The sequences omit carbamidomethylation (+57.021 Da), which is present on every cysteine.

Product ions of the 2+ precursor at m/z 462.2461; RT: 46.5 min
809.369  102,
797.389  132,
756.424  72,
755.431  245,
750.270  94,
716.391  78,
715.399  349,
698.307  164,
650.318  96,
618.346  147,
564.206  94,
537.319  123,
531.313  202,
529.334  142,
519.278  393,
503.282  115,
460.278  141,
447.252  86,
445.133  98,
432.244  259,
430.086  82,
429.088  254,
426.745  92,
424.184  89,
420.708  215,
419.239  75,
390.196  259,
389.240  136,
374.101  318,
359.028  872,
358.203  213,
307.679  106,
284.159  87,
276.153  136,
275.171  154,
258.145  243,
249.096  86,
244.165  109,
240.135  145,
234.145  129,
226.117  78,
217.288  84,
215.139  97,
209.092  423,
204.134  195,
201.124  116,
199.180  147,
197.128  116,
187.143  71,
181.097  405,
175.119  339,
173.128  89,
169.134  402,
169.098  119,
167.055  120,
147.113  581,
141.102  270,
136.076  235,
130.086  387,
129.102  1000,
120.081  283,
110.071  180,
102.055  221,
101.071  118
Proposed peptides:
#1 (-17.03)-QPPVSPTSK	0.99
Elemental formula: C41H66N10O14
Calculated mass: 922.4760 Da
Mass error: +1.8 ppm
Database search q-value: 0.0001
Protein: Ankyrin-2 (ANK2, Q01484)
Residues: 1972-1980
Protein's organism: Homo sapiens
Precursor neutral mass: 922.478 Da
Order not fixed by the main ion series: Q1-P2, P6-T7
Fragment annotation:
809.369  102 "?",
797.389  132 "?",
756.424  72 "?",
755.431  245 "?",
750.270  94 "?",
716.391  78 "?",
715.399  349 "y7",
698.307  164 "?",
650.318  96 "?",
618.346  147 "y6",
564.206  94 "?",
537.319  123 "?",
531.313  202 "?",
529.334  142 "?",
519.278  393 "y5",
503.282  115 "?",
460.278  141 "?",
447.252  86 "?",
445.133  98 "?",
432.244  259 "y4",
430.086  82 "?",
429.088  254 "?",
426.745  92 "?",
424.184  89 "?",
420.708  215 "?",
419.239  75 "?",
390.196  259 "?",
389.240  136 "?",
374.101  318 "?",
359.028  872 "?",
358.203  213 "y7^2",
307.679  106 "?",
284.159  87 "internal PVS",
276.153  136 "?",
275.171  154 "?",
258.145  243 "?",
249.096  86 "?",
244.165  109 "?",
240.135  145 "?",
234.145  129 "y2",
226.117  78 "?",
217.288  84 "?",
215.139  97 "?",
209.092  423 "b2",
204.134  195 "?",
201.124  116 "?",
199.180  147 "?",
197.128  116 "?",
187.143  71 "?",
181.097  405 "a2",
175.119  339 "?",
173.128  89 "?",
169.134  402 "?",
169.098  119 "?",
167.055  120 "?",
147.113  581 "y1",
141.102  270 "?",
136.076  235 "?",
130.086  387 "y1-17",
129.102  1000 "y1-18",
120.081  283 "?",
110.071  180 "?",
102.055  221 "?",
101.071  118 "Imm-Q"

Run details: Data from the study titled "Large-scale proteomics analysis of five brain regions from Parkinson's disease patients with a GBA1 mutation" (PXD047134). Sample: Homo sapiens. Conditions of this sample: material: brain tissue; clinical group: idiopathic Parkinson's disease. Proteolysis: trypsin. The instrument in this experiment was Q Exactive HF; ions were fragmented by HCD.